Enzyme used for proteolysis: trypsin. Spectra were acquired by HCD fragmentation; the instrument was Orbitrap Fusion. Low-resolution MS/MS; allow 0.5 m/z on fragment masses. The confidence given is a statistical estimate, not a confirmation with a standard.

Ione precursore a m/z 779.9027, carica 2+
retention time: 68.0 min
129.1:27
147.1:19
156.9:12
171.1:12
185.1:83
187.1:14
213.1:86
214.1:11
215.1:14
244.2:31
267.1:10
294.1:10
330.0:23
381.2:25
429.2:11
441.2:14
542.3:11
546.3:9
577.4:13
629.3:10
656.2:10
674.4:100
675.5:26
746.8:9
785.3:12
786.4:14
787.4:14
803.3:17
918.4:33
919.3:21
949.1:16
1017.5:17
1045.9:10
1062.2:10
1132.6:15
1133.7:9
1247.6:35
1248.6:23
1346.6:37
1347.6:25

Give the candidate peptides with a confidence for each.
IVVDDVDEPPVFSK (confidence 0.99)

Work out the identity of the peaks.
129.1 [y1-18]; 147.1 [y1]; 185.1 [a2]; 213.1 [b2]; 294.1 [b3-18]; 381.2 [y3]; 542.3 [b5]; 577.4 [y5]; 674.4 [y6]; 675.5 [y6+i]; 785.3 [y7-18]; 786.4 [y7-17]; 803.3 [y7]; 918.4 [y8]; 919.3 [y8+i]; 1017.5 [y9]; 1132.6 [y10]; 1133.7 [y10+i]; 1247.6 [y11]; 1248.6 [y11+i]; 1346.6 [y12]; 1347.6 [y12+i]

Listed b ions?
b2 and b5.

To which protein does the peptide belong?
Cadherin-6 (Cdh6, P97326), residues 372 to 385.

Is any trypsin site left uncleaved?
It has none.